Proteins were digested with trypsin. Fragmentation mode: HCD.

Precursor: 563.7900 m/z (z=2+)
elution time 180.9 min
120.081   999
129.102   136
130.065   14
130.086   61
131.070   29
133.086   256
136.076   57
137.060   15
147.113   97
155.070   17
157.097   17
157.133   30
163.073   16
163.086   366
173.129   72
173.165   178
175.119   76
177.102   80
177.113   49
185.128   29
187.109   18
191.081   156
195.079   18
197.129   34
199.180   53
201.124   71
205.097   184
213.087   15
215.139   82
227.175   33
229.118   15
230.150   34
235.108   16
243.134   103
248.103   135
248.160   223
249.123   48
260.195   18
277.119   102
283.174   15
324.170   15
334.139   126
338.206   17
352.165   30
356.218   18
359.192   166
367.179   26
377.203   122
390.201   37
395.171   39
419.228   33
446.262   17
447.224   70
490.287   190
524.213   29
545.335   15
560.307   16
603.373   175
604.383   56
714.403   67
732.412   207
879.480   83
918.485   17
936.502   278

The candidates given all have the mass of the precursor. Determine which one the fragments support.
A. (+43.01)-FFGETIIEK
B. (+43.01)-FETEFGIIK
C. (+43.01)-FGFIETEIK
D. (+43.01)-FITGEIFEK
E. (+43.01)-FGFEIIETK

(+43.01)-FGFEIIETK, listed as E. b and y ions that find a matching peak: 7 for A, 4 for B, 9 for C, 3 for D and 12 for E.

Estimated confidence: firm
Explained peaks: 147.11 is y1, 248.16 is y2, 377.20 is y3, 490.29 is y4, 603.37 is y5, 732.41 is y6, 879.48 is y7, 936.50 is y8, 191.08 is b1, 248.10 is b2, 395.17 is b3, 524.21 is b4, 129.10 is y1-H2O, 130.09 is y1-NH3, 230.15 is y2-H2O, 359.19 is y3-H2O, 714.40 is y6-H2O, 918.49 is y8-H2O, 163.09 is a1, 367.18 is a3, 177.10 is internal GF-CO, 199.18 is internal II-CO, 205.10 is internal GF, 215.14 is internal EI-CO, 227.18 is internal II, 243.13 is internal EI, 249.12 is internal FE-CO, 277.12 is internal FE, 334.14 is internal GFE, 338.21 is internal EII-H2O, 356.22 is internal EII, 390.20 is internal FEI, 447.22 is internal GFEI, 120.08 is Imm-F